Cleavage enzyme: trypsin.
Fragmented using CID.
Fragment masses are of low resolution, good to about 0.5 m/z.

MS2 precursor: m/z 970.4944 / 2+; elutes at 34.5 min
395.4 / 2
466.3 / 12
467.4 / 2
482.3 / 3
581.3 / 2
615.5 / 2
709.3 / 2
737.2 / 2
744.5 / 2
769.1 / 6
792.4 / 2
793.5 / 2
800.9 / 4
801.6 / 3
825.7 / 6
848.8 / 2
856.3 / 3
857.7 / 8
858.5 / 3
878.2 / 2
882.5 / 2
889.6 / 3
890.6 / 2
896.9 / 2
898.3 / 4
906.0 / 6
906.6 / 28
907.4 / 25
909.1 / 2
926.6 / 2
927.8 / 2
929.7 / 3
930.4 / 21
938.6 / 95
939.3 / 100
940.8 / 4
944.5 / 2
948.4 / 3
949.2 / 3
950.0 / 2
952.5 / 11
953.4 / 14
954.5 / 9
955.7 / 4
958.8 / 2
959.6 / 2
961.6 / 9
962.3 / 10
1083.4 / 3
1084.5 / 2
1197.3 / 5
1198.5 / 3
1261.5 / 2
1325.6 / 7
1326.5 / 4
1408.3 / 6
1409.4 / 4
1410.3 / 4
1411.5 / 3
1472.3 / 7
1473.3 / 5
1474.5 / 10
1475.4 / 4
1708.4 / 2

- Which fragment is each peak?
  [(466.3, "y4"), (709.3, "y6 +QD"), (856.3, "y7 +M[Oxidation]"), (1083.4, "y9 +IN"), (1197.3, "y10 +N"), (1325.6, "y12 +GA"), (1472.3, "y13 +M[Oxidation]"), (800.9, "y14(2+) +K"), (1474.5, "b13"), (952.5, "b9-H2O"), (953.4, "b9-NH3"), (857.7, "y15(2+) or b8"), (961.6, "parent-H2O(2+)"), (962.3, "parent-NH3(2+)"), (467.4, "y4 iso1"), (954.5, "b9-NH3 iso1"), (1198.5, "y10 iso1"), (1326.5, "y12 iso1"), (1473.3, "y13 iso1"), (1475.4, "b13 iso1")]

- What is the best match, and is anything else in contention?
  * LLLKM[Oxidation]GANINM[Oxidation]QDAYGR [0.99]

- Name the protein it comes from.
  Ankyrin repeat domain-containing protein 55 (ANKRD55, Q3KP44), residues 79 to 95.

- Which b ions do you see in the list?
  b13.

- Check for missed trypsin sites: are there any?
  No cut occurred after K4, so the count is 1.